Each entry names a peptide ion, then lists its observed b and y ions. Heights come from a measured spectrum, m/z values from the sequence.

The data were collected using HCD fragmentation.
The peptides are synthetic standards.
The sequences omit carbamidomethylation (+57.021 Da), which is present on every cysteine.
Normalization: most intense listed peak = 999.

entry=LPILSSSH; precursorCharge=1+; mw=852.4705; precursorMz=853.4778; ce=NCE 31
[156.077,549] y1
[211.144,779] b2
[243.109,330] y2
[324.228,949] b3
[330.141,350] y3
[417.173,999] y4
[437.312,380] b4
[524.344,180] b5
[530.257,759] y5
[643.341,150] y6
[698.408,150] b7
[740.394,430] y7

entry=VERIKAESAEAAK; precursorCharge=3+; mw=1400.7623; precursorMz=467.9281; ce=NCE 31
[147.113,999] y1
[218.150,330] y2
[229.118,110] b2
[245.137,40] y5++
[288.653,50] y6++
[289.187,360] y3
[313.703,150] b5++
[349.221,509] b6++
[385.219,230] b3
[413.743,380] b7++
[418.230,190] y4
[457.259,180] b8++
[489.267,250] y5
[492.777,210] b9++
[498.303,230] b4
[557.299,480] b10++
[576.299,879] y6
[587.333,280] y11++
[592.817,480] b11++
[626.398,559] b5
[628.336,320] b12++
[651.854,779] y12++
[697.436,200] b6
[705.341,380] y7
[776.378,340] y8
[826.478,150] b7
[913.510,60] b8
[984.547,60] b9

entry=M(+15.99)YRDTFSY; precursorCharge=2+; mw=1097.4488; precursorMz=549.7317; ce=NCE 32
[182.081,999] y1
[269.113,599] y2
[342.145,70] b5++
[415.679,20] b6++
[416.182,20] y3
[459.195,30] b7++
[467.207,40] b3
[582.234,80] b4
[683.282,460] b5
[788.357,40] y6
[830.350,519] b6
[917.382,280] b7
[951.421,20] y7

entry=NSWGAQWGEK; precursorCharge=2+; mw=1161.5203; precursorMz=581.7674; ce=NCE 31
[147.113,100] y1
[202.082,210] b2
[276.155,30] y2
[333.177,160] y3
[388.162,130] b3
[481.230,70] y8++
[519.256,160] y4
[647.315,100] y5
[718.352,130] y6
[775.373,999] y7
[961.453,410] y8
[1048.485,50] y9